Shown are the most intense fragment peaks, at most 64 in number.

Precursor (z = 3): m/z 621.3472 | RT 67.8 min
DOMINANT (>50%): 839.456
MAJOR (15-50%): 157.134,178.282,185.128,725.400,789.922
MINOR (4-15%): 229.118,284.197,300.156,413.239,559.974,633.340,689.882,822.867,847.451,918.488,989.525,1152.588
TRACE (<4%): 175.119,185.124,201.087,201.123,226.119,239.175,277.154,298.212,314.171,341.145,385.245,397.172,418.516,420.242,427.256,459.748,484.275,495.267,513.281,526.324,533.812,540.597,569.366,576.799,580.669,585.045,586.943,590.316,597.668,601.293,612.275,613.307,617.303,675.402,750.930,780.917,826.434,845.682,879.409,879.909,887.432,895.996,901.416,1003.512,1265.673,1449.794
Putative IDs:
1. AIVEALLYAAGDEGLTKK (prob. 99%)
Calculated monoisotopic mass: 1861.0197 Da; Bond coverage: 11 of 17; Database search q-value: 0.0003; Protein match: Segregation and condensation protein B (scpB, P35155); Measured neutral mass: 1861.020 Da; Order not shown by the fragments: G11-D12, E13-K18
Fragment annotation: a2 157.134 | b2 185.128 | int EA 201.087 | int VE-28 201.123 | int VE 229.118 | int LY 277.154 | b3 284.197 | int ALL 298.212 | int VEA 300.156 | int EAL 314.171 | a4 385.245 | b4 413.239 | int EALL 427.256 | y9(2+) 459.748 | b5 484.275 | y10(2+) 495.267 | y16(3+) 559.974 | y11(2+) 576.799 | y17(3+) 597.668 | y12(2+) 633.340 | y6 675.402 | y13(2+) 689.882 | y14(2+) 725.400 | y15-18(2+) 780.917 | y15(2+) 789.922 | y16(2+) 839.456 | y8 847.451 | y17(2+) 895.996 | y9 918.488 | y10 989.525 | y11 1152.588 | y12 1265.673 | y14 1449.794

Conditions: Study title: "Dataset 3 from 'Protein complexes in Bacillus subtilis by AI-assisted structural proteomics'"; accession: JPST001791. organism=Bacillus subtilis subsp. subtilis str. 168. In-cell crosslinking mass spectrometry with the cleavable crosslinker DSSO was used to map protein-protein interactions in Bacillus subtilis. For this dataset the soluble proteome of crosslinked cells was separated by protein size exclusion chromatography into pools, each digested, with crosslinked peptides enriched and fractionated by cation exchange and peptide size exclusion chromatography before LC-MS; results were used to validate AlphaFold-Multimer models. Recorded for this sample: strain: 168; material: cells, soluble proteome; treatment: in-cell crosslinking with DSSO; extract: crosslinked peptides enriched by cation exchange and size exclusion chromatography. Protease used: trypsin. Mass spectrometer: Orbitrap Fusion Lumos.